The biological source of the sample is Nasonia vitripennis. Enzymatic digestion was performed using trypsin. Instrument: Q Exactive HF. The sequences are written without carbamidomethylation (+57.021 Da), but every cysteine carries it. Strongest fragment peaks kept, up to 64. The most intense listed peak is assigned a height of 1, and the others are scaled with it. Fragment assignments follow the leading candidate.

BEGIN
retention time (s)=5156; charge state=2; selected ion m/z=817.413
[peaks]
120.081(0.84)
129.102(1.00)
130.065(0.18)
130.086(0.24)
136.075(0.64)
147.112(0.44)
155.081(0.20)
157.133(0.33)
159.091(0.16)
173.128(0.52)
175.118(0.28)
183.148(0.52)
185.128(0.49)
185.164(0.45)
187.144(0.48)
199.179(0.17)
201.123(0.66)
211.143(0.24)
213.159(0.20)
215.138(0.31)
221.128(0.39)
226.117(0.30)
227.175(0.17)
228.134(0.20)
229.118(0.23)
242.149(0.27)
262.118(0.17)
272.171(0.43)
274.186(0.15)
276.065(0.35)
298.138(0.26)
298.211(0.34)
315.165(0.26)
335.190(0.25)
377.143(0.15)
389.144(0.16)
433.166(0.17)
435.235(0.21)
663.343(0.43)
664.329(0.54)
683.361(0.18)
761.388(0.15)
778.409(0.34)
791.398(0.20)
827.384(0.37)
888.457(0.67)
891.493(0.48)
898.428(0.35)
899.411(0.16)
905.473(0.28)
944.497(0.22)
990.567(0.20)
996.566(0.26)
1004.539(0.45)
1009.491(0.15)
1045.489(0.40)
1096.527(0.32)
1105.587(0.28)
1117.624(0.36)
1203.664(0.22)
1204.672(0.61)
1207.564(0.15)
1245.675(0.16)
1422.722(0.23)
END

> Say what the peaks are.
136.08,imm. Y
1004.54,y8
272.17,y2
1117.62,y9
276.07,b2
905.47,y7
175.12,y1
435.24,y3
389.14,b3
1245.68,y10

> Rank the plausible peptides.
1. DCLQIVDEIIYPR	almost certain
Likely also present: LVGPYDVLCGLITSK (2+), giving y1 147.11, b2 213.16, y3 335.19, y7 778.41, y8 891.49, y9 990.57, y10 1105.59, y13 1422.72